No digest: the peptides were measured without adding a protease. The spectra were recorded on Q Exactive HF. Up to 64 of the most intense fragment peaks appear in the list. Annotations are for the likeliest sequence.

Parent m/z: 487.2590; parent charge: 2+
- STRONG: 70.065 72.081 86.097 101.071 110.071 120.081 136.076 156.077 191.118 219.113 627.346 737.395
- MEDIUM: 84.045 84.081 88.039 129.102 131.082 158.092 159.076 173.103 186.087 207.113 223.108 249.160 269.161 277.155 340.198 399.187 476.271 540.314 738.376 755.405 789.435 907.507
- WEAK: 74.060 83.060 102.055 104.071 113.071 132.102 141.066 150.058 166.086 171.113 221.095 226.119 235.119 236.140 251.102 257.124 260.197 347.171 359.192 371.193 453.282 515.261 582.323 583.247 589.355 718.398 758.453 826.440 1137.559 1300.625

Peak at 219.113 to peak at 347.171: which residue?
Observed difference: 128.058. Matching residue: glutamine (Q). Residue mass: 128.059.

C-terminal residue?
Histidine, H.

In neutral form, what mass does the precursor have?
That works out to 972.503 Da: (m/z − 1.00728) × 2.

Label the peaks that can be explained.
156.077: y1+ +H, 269.161: y2+ +L, 340.198: y3+ +A, 453.282: y4+ +I, 540.314: y5+ +S, 627.346: y6+ +S, 755.405: y7+ +Q, 826.440: y8+ +A, 219.113: b2+ +FA, 347.171: b3+ +Q, 737.395: y7-H2O+, 738.376: y7-NH3+, 191.118: a2+, 359.192: int. SSIA, 84.045: Imm-Q-NH3, 86.097: Imm-L/I, 101.071: Imm-Q, 110.071: Imm-H, 120.081: Imm-F

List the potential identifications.
FAQSSIALH (almost certain)
Likely also present: NAAEITDKL [z=2] - 132.102: y1+, 186.087: b2+, 257.124: b3+, 260.197: y2+, 476.271: y4+, 589.355: y5+, 718.398: y6+, 789.435: y7+